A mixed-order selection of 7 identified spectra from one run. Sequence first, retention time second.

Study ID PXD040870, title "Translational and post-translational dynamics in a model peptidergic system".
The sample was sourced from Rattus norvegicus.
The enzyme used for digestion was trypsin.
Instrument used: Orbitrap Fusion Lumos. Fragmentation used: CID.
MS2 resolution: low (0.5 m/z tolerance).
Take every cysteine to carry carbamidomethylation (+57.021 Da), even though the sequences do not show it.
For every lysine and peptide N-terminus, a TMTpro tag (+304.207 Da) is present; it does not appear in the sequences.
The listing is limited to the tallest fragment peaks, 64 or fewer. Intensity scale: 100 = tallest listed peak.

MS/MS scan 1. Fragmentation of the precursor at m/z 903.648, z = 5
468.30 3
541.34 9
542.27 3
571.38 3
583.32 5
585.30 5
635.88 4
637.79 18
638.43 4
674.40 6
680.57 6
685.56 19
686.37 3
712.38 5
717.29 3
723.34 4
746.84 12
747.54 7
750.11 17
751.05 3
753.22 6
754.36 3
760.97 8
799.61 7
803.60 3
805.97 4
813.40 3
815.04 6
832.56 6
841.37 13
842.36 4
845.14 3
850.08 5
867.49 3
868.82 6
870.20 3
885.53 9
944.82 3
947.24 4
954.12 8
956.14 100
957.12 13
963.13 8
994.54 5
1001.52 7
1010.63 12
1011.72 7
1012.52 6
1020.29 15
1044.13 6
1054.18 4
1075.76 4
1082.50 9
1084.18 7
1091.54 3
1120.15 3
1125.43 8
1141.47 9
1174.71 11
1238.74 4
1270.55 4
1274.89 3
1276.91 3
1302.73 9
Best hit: YDEEGGGEEDQDYDLSQLQQPDTVEPDAIKPVGIR
Reliability: 99%
Alternatives: none in contention
Peak assignments:
468.30 3 b1
541.34 9 y5
542.27 3 y5 isotope
571.38 3 unknown
583.32 5 b2
585.30 5 unknown
635.88 4 unknown
637.79 18 unknown
638.43 4 unknown
674.40 6 unknown
680.57 6 unknown
685.56 19 y10^2
686.37 3 unknown
712.38 5 b3
717.29 3 unknown
723.34 4 unknown
746.84 12 unknown
747.54 7 unknown
750.11 17 y11^2
751.05 3 unknown
753.22 6 unknown
754.36 3 unknown
760.97 8 y18^3
799.61 7 unknown
803.60 3 unknown
805.97 4 unknown
813.40 3 unknown
815.04 6 unknown
832.56 6 unknown
841.37 13 b4
842.36 4 b4 isotope
845.14 3 unknown
850.08 5 unknown
867.49 3 unknown
868.82 6 unknown
870.20 3 unknown
885.53 9 unknown
944.82 3 unknown
947.24 4 unknown
954.12 8 unknown
956.14 100 y15^2
957.12 13 unknown
963.13 8 unknown
994.54 5 unknown
1001.52 7 unknown
1010.63 12 b15^2
1011.72 7 unknown
1012.52 6 unknown
1020.29 15 y16^2
1044.13 6 unknown
1054.18 4 unknown
1075.76 4 unknown
1082.50 9 y26^3
1084.18 7 y17^2
1091.54 3 unknown
1120.15 3 unknown
1125.43 8 unknown
1141.47 9 b8
1174.71 11 b18^2
1238.74 4 unknown
1270.55 4 b9
1274.89 3 unknown
1276.91 3 unknown
1302.73 9 b20^2
Eluted at 106.0 min

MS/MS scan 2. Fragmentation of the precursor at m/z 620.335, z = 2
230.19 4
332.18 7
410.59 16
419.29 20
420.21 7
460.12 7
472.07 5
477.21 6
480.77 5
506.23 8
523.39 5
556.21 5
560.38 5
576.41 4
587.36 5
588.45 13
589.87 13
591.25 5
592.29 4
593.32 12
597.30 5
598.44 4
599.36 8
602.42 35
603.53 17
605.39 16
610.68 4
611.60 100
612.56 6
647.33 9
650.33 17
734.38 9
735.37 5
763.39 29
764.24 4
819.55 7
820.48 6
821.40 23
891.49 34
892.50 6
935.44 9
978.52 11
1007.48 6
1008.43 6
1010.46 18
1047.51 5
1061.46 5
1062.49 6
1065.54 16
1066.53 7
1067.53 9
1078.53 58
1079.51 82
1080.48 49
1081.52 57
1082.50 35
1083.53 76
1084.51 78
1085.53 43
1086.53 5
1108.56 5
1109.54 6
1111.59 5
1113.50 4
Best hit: NSSGLQSSR
Reliability: 99%
Alternatives: none in contention
Peak assignments:
230.19 4 unknown
332.18 7 y3-17
410.59 16 unknown
419.29 20 b1
420.21 7 b1 isotope
460.12 7 y4-17
472.07 5 unknown
477.21 6 y4
480.77 5 unknown
506.23 8 b2
523.39 5 unknown
556.21 5 unknown
560.38 5 unknown
576.41 4 b3-17
587.36 5 unknown
588.45 13 unknown
589.87 13 unknown
591.25 5 unknown
592.29 4 unknown
593.32 12 b3
597.30 5 unknown
598.44 4 unknown
599.36 8 unknown
602.42 35 unknown
603.53 17 unknown
605.39 16 unknown
610.68 4 unknown
611.60 100 precursor-18^2
612.56 6 unknown
647.33 9 y6
650.33 17 b4
734.38 9 y7
735.37 5 y7 isotope
763.39 29 b5
764.24 4 b5 isotope
819.55 7 unknown
820.48 6 unknown
821.40 23 y8
891.49 34 b6
892.50 6 b6 isotope
935.44 9 unknown
978.52 11 b7
1007.48 6 unknown
1008.43 6 unknown
1010.46 18 unknown
1047.51 5 b8-18
1061.46 5 unknown
1062.49 6 unknown
1065.54 16 b8
1066.53 7 b8 isotope
1067.53 9 unknown
1078.53 58 unknown
1079.51 82 unknown
1080.48 49 unknown
1081.52 57 unknown
1082.50 35 unknown
1083.53 76 unknown
1084.51 78 unknown
1085.53 43 unknown
1086.53 5 unknown
1108.56 5 unknown
1109.54 6 unknown
1111.59 5 unknown
1113.50 4 unknown
Eluted at 20.9 min

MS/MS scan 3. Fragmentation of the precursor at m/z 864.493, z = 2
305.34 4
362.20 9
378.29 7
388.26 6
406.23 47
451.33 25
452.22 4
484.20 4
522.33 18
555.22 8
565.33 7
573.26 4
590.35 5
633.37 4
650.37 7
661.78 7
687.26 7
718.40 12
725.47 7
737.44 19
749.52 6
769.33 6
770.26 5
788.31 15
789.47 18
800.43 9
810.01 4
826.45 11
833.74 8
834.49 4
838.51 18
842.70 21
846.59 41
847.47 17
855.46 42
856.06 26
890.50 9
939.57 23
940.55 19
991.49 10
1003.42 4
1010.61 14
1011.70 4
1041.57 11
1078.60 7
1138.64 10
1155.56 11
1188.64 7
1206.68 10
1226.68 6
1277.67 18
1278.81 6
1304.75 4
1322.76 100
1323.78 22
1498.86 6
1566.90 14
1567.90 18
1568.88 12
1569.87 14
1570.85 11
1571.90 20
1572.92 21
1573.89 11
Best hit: TPSQATTSQAK
Reliability: 99%
Alternatives: none in contention
Peak assignments:
305.34 4 unknown
362.20 9 unknown
378.29 7 a1
388.26 6 unknown
406.23 47 b1
451.33 25 y1
452.22 4 y1 isotope
484.20 4 unknown
522.33 18 y2
555.22 8 unknown
565.33 7 unknown
573.26 4 unknown
590.35 5 b3
633.37 4 y3-17
650.37 7 y3
661.78 7 y10^2
687.26 7 unknown
718.40 12 b4
725.47 7 unknown
737.44 19 y4
749.52 6 unknown
769.33 6 unknown
770.26 5 unknown
788.31 15 unknown
789.47 18 b5
800.43 9 unknown
810.01 4 unknown
826.45 11 unknown
833.74 8 unknown
834.49 4 unknown
838.51 18 y5
842.70 21 unknown
846.59 41 unknown
847.47 17 unknown
855.46 42 precursor-18^2
856.06 26 unknown
890.50 9 b6
939.57 23 y6
940.55 19 unknown
991.49 10 b7
1003.42 4 unknown
1010.61 14 y7
1011.70 4 y7 isotope
1041.57 11 unknown
1078.60 7 b8
1138.64 10 y8
1155.56 11 unknown
1188.64 7 b9-18
1206.68 10 b9
1226.68 6 unknown
1277.67 18 b10
1278.81 6 b10 isotope
1304.75 4 y10-18
1322.76 100 y10
1323.78 22 y10 isotope
1498.86 6 unknown
1566.90 14 unknown
1567.90 18 unknown
1568.88 12 unknown
1569.87 14 unknown
1570.85 11 unknown
1571.90 20 unknown
1572.92 21 unknown
1573.89 11 unknown
Eluted at 40.8 min

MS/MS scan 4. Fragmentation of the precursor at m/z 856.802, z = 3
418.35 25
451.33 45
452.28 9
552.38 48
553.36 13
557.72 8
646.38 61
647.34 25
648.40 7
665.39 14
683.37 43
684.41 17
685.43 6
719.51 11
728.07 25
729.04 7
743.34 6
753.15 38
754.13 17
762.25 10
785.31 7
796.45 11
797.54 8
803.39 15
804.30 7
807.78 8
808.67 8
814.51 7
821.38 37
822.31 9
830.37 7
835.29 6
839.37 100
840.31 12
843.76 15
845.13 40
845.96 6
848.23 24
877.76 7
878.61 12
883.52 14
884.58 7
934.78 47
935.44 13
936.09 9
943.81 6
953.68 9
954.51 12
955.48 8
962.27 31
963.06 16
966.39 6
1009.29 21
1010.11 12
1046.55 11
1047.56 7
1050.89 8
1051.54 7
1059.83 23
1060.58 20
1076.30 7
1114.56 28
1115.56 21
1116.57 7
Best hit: LPMPPNCPPTLYSLMTK
Reliability: 99%
Alternatives: none in contention
Peak assignments:
418.35 25 b1
451.33 45 y1
452.28 9 y1 isotope
552.38 48 y2
553.36 13 y2 isotope
557.72 8 unknown
646.38 61 b3
647.34 25 b3 isotope
648.40 7 unknown
665.39 14 y3-18
683.37 43 y3
684.41 17 y3 isotope
685.43 6 unknown
719.51 11 unknown
728.07 25 y10^2
729.04 7 unknown
743.34 6 b4
753.15 38 b11-18^2
754.13 17 unknown
762.25 10 b11^2
785.31 7 unknown
796.45 11 y4
797.54 8 unknown
803.39 15 unknown
804.30 7 unknown
807.78 8 unknown
808.67 8 unknown
814.51 7 unknown
821.38 37 unknown
822.31 9 unknown
830.37 7 unknown
835.29 6 unknown
839.37 100 unknown
840.31 12 unknown
843.76 15 b12^2
845.13 40 unknown
845.96 6 unknown
848.23 24 unknown
877.76 7 unknown
878.61 12 unknown
883.52 14 y5
884.58 7 y5 isotope
934.78 47 b14-18^2
935.44 13 unknown
936.09 9 unknown
943.81 6 unknown
953.68 9 unknown
954.51 12 b6
955.48 8 b6 isotope
962.27 31 y14^2
963.06 16 unknown
966.39 6 unknown
1009.29 21 b15^2
1010.11 12 unknown
1046.55 11 y6
1047.56 7 y6 isotope
1050.89 8 unknown
1051.54 7 unknown
1059.83 23 b16^2
1060.58 20 unknown
1076.30 7 y16^2
1114.56 28 b7
1115.56 21 b7 isotope
1116.57 7 unknown
Eluted at 123.9 min

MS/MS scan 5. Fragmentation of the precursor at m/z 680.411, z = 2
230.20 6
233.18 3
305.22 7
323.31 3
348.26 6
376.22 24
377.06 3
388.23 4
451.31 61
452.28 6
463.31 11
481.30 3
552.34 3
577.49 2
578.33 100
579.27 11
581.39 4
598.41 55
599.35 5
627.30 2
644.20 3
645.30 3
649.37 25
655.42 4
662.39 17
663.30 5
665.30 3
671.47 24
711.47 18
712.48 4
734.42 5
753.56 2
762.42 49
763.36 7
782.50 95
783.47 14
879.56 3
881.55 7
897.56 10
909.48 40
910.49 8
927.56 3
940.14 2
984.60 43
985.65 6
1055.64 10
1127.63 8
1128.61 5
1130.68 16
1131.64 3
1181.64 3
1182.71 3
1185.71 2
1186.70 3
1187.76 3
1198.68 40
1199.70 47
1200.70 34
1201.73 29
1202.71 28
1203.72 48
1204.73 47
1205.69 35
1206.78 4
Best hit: ASDALFK
Reliability: 99%
Alternatives: none in contention
Peak assignments:
230.20 6 unknown
233.18 3 unknown
305.22 7 unknown
323.31 3 unknown
348.26 6 a1
376.22 24 b1
377.06 3 b1 isotope
388.23 4 unknown
451.31 61 y1
452.28 6 y1 isotope
463.31 11 b2
481.30 3 unknown
552.34 3 unknown
577.49 2 unknown
578.33 100 b3
579.27 11 b3 isotope
581.39 4 y2-17
598.41 55 y2
599.35 5 y2 isotope
627.30 2 unknown
644.20 3 unknown
645.30 3 unknown
649.37 25 b4
655.42 4 unknown
662.39 17 unknown
663.30 5 unknown
665.30 3 unknown
671.47 24 precursor-18^2
711.47 18 y3
712.48 4 y3 isotope
734.42 5 a5
753.56 2 unknown
762.42 49 b5
763.36 7 b5 isotope
782.50 95 y4
783.47 14 y4 isotope
879.56 3 y5-18
881.55 7 a6
897.56 10 y5
909.48 40 b6
910.49 8 b6 isotope
927.56 3 unknown
940.14 2 unknown
984.60 43 y6
985.65 6 y6 isotope
1055.64 10 unknown
1127.63 8 unknown
1128.61 5 unknown
1130.68 16 unknown
1131.64 3 unknown
1181.64 3 unknown
1182.71 3 unknown
1185.71 2 unknown
1186.70 3 unknown
1187.76 3 unknown
1198.68 40 unknown
1199.70 47 unknown
1200.70 34 unknown
1201.73 29 unknown
1202.71 28 unknown
1203.72 48 unknown
1204.73 47 unknown
1205.69 35 unknown
1206.78 4 unknown
Eluted at 81.2 min

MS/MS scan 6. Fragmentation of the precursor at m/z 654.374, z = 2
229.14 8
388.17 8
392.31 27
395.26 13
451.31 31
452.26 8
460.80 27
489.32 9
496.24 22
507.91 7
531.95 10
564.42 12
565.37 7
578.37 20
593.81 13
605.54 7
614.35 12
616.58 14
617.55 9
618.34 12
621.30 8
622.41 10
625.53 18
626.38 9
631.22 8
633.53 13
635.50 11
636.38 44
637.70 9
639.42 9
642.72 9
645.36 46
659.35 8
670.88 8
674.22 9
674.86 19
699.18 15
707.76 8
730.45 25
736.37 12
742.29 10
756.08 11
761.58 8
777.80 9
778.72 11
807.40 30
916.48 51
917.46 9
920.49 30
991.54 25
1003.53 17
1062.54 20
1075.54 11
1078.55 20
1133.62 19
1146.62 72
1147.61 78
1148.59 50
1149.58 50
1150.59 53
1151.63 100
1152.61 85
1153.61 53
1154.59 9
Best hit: SWASALAAAR
Reliability: 99%
Alternatives: none in contention
Peak assignments:
229.14 8 y2-17
388.17 8 y4
392.31 27 b1
395.26 13 unknown
451.31 31 unknown
452.26 8 unknown
460.80 27 unknown
489.32 9 unknown
496.24 22 unknown
507.91 7 unknown
531.95 10 unknown
564.42 12 unknown
565.37 7 unknown
578.37 20 b2
593.81 13 unknown
605.54 7 unknown
614.35 12 unknown
616.58 14 unknown
617.55 9 unknown
618.34 12 unknown
621.30 8 a3
622.41 10 unknown
625.53 18 unknown
626.38 9 unknown
631.22 8 unknown
633.53 13 unknown
635.50 11 unknown
636.38 44 unknown
637.70 9 unknown
639.42 9 unknown
642.72 9 unknown
645.36 46 precursor-18^2
659.35 8 y7
670.88 8 unknown
674.22 9 unknown
674.86 19 unknown
699.18 15 unknown
707.76 8 unknown
730.45 25 y8
736.37 12 b4
742.29 10 unknown
756.08 11 unknown
761.58 8 unknown
777.80 9 unknown
778.72 11 unknown
807.40 30 b5
916.48 51 y9
917.46 9 y9 isotope
920.49 30 b6
991.54 25 b7
1003.53 17 unknown
1062.54 20 b8
1075.54 11 unknown
1078.55 20 unknown
1133.62 19 b9
1146.62 72 unknown
1147.61 78 unknown
1148.59 50 unknown
1149.58 50 unknown
1150.59 53 unknown
1151.63 100 unknown
1152.61 85 unknown
1153.61 53 unknown
1154.59 9 unknown
Eluted at 88.2 min

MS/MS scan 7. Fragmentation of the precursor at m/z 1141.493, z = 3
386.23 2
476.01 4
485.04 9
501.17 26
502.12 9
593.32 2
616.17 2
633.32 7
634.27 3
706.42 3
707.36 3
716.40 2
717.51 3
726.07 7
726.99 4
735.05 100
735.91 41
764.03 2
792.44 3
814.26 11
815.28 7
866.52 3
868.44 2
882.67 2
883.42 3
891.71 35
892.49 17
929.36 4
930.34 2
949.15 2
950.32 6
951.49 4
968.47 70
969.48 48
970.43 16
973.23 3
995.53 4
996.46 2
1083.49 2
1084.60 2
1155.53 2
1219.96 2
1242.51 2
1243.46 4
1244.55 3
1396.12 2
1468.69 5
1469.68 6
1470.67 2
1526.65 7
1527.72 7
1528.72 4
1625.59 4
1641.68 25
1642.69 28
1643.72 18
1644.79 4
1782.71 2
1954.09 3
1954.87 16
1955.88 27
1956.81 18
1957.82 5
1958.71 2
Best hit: CQLCECSGNIDPTDPGACDPHTGQCLR
Reliability: 99%
Alternatives: none in contention
Peak assignments:
386.23 2 unknown
476.01 4 unknown
485.04 9 y8^2
501.17 26 unknown
502.12 9 unknown
593.32 2 b2
616.17 2 unknown
633.32 7 y5
634.27 3 y5 isotope
706.42 3 b3
707.36 3 unknown
716.40 2 unknown
717.51 3 unknown
726.07 7 unknown
726.99 4 unknown
735.05 100 y13^2
735.91 41 unknown
764.03 2 unknown
792.44 3 y14^2
814.26 11 unknown
815.28 7 unknown
866.52 3 b4
868.44 2 unknown
882.67 2 unknown
883.42 3 unknown
891.71 35 y16^2
892.49 17 unknown
929.36 4 unknown
930.34 2 unknown
949.15 2 y17^2
950.32 6 unknown
951.49 4 unknown
968.47 70 y8
969.48 48 y8 isotope
970.43 16 unknown
973.23 3 unknown
995.53 4 b5
996.46 2 unknown
1083.49 2 y9
1084.60 2 unknown
1155.53 2 b6
1219.96 2 unknown
1242.51 2 b7
1243.46 4 y10
1244.55 3 y10 isotope
1396.12 2 unknown
1468.69 5 y13
1469.68 6 y13 isotope
1470.67 2 unknown
1526.65 7 b10
1527.72 7 b10 isotope
1528.72 4 unknown
1625.59 4 unknown
1641.68 25 b11
1642.69 28 b11 isotope
1643.72 18 unknown
1644.79 4 unknown
1782.71 2 unknown
1954.09 3 unknown
1954.87 16 b14
1955.88 27 unknown
1956.81 18 unknown
1957.82 5 unknown
1958.71 2 unknown
Eluted at 76.4 min